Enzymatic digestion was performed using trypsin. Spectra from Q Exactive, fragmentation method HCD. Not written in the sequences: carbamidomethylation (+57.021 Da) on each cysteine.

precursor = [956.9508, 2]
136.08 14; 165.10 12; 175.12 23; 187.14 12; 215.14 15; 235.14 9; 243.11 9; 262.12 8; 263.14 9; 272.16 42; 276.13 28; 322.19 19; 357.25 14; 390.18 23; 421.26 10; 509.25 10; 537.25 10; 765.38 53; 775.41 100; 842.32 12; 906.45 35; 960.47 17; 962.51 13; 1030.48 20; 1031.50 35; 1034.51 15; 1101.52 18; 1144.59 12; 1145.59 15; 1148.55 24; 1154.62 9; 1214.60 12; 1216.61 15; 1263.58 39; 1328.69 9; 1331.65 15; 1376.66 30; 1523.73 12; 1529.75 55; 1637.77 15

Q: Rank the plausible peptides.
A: FQNFLDNQMPQEVFR
Reliability: very high

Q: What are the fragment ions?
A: y6+ = 775.41, y10+ = 1263.58, y7+ = 906.45, y11+ = 1376.66, b2+ = 276.13, y9+ = 1148.55, b3+ = 390.18, y1+ = 175.12, y2+ = 322.19, y13+ = 1637.77, y8+ = 1034.51, y12+ = 1523.73, a4+ = 509.25, y3+ = 421.26, b4+ = 537.25, int QN = 243.11, int NF = 262.12

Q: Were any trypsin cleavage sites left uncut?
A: Missed cleavages: none.